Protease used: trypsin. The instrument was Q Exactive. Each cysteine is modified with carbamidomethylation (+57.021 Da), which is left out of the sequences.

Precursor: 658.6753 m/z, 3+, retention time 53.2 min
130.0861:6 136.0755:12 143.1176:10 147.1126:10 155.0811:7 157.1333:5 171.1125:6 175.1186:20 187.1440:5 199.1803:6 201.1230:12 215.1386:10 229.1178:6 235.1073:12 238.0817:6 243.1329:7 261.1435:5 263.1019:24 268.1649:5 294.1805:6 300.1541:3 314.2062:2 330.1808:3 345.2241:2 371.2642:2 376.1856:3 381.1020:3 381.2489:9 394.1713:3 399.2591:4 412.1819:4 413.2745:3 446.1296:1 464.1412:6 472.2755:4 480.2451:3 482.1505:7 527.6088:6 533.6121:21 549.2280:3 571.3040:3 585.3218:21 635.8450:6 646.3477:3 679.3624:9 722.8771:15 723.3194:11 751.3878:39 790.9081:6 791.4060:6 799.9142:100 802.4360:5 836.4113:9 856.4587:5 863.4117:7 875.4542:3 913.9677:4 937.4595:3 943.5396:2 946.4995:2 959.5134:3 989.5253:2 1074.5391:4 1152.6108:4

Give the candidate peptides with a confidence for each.
FDLPGSSTPEGSVGGGVVRR (confidence 99%)

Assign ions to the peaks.
155.0811: internal PG; 175.1186: y1; 201.1230: internal DL-CO; 229.1178: internal DL; 235.1073: a2; 263.1019: b2; 268.1649: internal LPG; 376.1856: b3; 472.2755: y10^2+; 533.6121: y17^3+; 571.3040: y18^3+; 585.3218: y12^2+; 635.8450: y13^2+; 679.3624: y14^2+; 722.8771: y15^2+; 751.3878: y16^2+; 790.9081: y17-H2O^2+; 791.4060: y17-NH3^2+; 799.9142: y17^2+; 856.4587: y18^2+; 913.9677: y19^2+; 943.5396: y10; 1152.6108: y12-NH3